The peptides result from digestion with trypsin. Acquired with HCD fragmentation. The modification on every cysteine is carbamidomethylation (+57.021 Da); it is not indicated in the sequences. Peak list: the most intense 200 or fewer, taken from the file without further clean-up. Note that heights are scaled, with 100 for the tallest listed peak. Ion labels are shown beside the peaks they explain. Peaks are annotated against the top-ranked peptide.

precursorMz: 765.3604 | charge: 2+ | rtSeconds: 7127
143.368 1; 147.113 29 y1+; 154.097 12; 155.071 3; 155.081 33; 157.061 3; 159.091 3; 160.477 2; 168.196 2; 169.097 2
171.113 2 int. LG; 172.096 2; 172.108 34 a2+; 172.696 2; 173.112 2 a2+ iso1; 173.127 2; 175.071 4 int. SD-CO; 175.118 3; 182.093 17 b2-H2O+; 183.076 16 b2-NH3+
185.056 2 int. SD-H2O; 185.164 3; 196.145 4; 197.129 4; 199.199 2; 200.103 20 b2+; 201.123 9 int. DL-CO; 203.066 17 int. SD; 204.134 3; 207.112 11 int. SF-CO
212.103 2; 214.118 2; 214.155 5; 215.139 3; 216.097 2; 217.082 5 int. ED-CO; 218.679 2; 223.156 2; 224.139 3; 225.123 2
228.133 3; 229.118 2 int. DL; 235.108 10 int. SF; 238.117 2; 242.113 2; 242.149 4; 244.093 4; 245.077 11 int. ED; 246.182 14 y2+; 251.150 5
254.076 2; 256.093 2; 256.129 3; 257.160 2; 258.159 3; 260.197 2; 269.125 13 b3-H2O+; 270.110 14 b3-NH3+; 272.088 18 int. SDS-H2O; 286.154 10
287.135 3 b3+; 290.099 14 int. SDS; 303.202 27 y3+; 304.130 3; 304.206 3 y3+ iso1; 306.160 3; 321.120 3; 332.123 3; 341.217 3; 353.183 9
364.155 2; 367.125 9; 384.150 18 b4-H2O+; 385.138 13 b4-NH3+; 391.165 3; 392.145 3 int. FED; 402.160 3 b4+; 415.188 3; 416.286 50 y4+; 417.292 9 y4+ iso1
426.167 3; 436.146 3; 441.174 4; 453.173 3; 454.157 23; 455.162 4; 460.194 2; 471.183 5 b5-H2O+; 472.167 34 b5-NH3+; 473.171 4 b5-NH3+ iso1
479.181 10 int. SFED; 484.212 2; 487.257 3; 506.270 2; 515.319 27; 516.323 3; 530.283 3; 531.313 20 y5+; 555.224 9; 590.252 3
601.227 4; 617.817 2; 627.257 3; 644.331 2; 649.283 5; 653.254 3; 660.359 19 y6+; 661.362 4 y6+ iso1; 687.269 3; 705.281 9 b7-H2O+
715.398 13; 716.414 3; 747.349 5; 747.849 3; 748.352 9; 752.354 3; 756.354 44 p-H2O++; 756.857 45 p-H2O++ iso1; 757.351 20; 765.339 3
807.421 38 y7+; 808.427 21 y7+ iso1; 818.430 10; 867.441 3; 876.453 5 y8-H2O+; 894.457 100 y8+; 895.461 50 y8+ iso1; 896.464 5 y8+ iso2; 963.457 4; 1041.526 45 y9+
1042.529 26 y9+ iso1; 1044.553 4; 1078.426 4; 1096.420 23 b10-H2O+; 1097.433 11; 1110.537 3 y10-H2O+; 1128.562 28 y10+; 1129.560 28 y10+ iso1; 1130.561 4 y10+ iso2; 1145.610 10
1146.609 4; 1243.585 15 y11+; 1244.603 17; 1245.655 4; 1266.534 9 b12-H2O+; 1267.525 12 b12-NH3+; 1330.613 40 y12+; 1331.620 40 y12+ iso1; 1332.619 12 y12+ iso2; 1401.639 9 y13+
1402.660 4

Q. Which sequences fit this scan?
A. QASDSFSFEDLGVK (prob. 0.99)

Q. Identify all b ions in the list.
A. b2, b3 and b4.

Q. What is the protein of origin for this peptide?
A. Uncharacterized protein (B9G79_09395, A0A1Z3N8G7, Bdellovibrio bacteriovorus), residues 220 to 233.

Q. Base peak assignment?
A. The ion observed at m/z 894.457 is y8+. It represents the last 8 residues (SFEDLGVK), charge 1+.